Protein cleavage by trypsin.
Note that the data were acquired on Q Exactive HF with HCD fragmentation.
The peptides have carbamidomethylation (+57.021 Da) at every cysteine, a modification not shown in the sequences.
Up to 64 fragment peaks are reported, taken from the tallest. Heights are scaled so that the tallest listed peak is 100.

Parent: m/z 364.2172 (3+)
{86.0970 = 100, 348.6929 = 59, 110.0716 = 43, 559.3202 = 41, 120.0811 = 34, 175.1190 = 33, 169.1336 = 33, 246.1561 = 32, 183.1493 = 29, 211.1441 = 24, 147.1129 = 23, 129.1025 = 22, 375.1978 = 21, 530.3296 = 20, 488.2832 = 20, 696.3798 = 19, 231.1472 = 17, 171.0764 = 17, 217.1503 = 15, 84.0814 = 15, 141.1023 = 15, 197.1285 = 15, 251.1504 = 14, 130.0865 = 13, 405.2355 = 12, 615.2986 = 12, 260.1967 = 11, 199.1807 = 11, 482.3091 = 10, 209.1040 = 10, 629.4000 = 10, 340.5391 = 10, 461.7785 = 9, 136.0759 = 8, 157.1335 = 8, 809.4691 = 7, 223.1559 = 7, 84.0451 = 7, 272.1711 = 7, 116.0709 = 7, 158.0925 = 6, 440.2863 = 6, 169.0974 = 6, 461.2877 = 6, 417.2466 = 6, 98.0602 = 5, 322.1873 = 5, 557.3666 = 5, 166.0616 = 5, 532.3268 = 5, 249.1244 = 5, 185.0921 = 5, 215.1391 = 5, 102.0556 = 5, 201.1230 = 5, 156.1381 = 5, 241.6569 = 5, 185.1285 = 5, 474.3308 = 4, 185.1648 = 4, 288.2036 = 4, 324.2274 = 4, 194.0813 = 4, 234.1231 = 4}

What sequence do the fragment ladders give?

At charge 3+, a precursor m/z of 364.2172 gives a neutral mass of 1089.630 Da.

The y series goes from the C-terminus, and its starting value is water plus a proton (19.018):
y1 175.1190: +156.1012 = R
y2 246.1561: +71.0371 = A
y3 375.1978: +129.0417 = E
y4 488.2832: +113.0854 = L/I
y5 559.3202: +71.0370 = A
y6 696.3798: +137.0596 = H
y7 809.4691: +113.0893 = L/I
Step from the final y ion to the whole peptide (MH+): 281.17 = an open gap

Take a proton (1.007) as the start and read the b series from the N-terminus:
b2 169.0974: +168.0901 = perhaps A + P (order unknown)
b? 532.3268: +363.2294 = an open gap

Joining the ladders at b 169.0974 and y 809.4691: 113.08 = L/I

From these steps alone: <gap 168.0901>LLHALEAR. L = Leu or Ile.

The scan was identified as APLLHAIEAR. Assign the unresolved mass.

168.0901 Da is AP, whose residues add up to 168.090.
Calculated mass 1089.629 Da; observed 1089.630 Da.

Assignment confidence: very strong, 99%
Ions assigned:
- E-H2O immonium, 84.0451
- L/I immonium, 86.0970
- E immonium, 102.0556
- H immonium, 110.0716
- a(2)+, 141.1023
- internal AI-CO, 157.1335
- y(1)-NH3+, 158.0925
- b(2)+, 169.0974
- y(1)+, 175.1190
- internal PL-CO, 183.1493
- internal AI, 185.1285
- internal HA, 209.1040
- internal PL, 211.1441
- internal LH-CO, 223.1559
- y(2)+, 246.1561
- internal LH, 251.1504
- internal LHA, 322.1873
- internal PLL, 324.2274
- y(9)+++, 340.5391
- y(6)++, 348.6929
- y(3)+, 375.1978
- y(7)++, 405.2355
- internal PLLH, 461.2877
- y(8)++, 461.7785
- y(4)+, 488.2832
- b(5)+, 532.3268
- y(5)+, 559.3202
- y(6)+, 696.3798
- y(7)+, 809.4691